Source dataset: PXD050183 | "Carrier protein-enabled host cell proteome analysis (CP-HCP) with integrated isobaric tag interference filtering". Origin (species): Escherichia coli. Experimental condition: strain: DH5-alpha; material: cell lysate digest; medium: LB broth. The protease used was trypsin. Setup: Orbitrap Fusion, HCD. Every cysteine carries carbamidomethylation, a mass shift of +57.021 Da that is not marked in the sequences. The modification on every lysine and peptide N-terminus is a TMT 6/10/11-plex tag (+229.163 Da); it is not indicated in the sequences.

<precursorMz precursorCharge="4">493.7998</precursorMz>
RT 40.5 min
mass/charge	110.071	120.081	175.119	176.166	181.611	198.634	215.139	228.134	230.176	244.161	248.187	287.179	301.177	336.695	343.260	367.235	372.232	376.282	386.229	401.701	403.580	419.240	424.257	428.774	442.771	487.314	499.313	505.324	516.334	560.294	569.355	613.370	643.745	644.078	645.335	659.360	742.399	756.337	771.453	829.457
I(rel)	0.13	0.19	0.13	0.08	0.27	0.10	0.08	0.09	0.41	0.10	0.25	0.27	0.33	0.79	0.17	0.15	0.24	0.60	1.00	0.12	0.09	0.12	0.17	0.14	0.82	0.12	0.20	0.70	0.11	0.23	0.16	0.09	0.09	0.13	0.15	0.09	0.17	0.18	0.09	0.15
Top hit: HPHAVLLLDEIEK (prob. 99%)
PTMs: only the fixed ones; Calculated mass: 1971.1559 Da; Share of listed intensity explained: 54%; Source protein: ATP-dependent Clp protease ATP-binding subunit ClpA (clpA, P0ABI1); Residues: 556-568; Protein's organism: Escherichia coli; Precursor neutral mass: 1971.170 Da
Ion assignments: 110.07: immonium H; 244.16: y2-H2O^2; 301.18: b3^2; 336.70: b4^2; 367.24: b1; 376.28: y1; 386.23: b5^2; 442.77: b6^2; 487.31: y2-H2O; 499.31: b7^2; 505.32: y2; 613.37: b9^2; 771.45: b5